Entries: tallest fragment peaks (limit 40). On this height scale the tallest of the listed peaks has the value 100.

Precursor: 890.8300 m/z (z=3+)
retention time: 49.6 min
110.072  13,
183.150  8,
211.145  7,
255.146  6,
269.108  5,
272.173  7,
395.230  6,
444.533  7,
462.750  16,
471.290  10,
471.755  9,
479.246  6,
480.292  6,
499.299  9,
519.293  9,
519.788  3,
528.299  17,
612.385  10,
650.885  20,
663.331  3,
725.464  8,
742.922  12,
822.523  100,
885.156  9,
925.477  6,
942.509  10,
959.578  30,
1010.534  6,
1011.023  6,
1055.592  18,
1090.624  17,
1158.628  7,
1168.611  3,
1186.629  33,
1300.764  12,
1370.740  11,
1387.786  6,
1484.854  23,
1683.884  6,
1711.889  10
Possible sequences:
  QESTRVIQLMPSPIMHPLILNPR - 99%
Modified residues: none
Monoisotopic mass: 2669.4509 Da
Mass error: +6.5 ppm
Intensity explained: 91%
Bond coverage: 12 of 22
Order taken from the database: Q1-Q8, P13-I14, L20-N21, P22-R23
Marked peaks:
110.072  13 = imm H,
183.150  8 = int. PI-CO,
211.145  7 = int. PI,
255.146  6 = y2-NH3,
269.108  5 = int. MH,
272.173  7 = y2,
395.230  6 = int. PSPI,
444.533  7 = ?,
462.750  16 = b8-H2O++,
471.290  10 = ?,
471.755  9 = b8++,
479.246  6 = int. PIMH,
480.292  6 = y8++,
499.299  9 = y4,
519.293  9 = b9-H2O++,
519.788  3 = b9-NH3++,
528.299  17 = b9++,
612.385  10 = y5,
650.885  20 = y11++,
663.331  3 = int. PSPIMH,
725.464  8 = y6,
742.922  12 = y13++,
822.523  100 = y7,
885.156  9 = p-NH3+++,
925.477  6 = b8-NH3,
942.509  10 = b8,
959.578  30 = y8,
1010.534  6 = ?,
1011.023  6 = ?,
1055.592  18 = b9,
1090.624  17 = y9,
1158.628  7 = a10,
1168.611  3 = b10-H2O,
1186.629  33 = b10,
1300.764  12 = y11,
1370.740  11 = ?,
1387.786  6 = y12,
1484.854  23 = y13,
1683.884  6 = ?,
1711.889  10 = b15

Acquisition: The biological source of the sample is Homo sapiens. Protein cleavage by trypsin. Fragmentation type: HCD.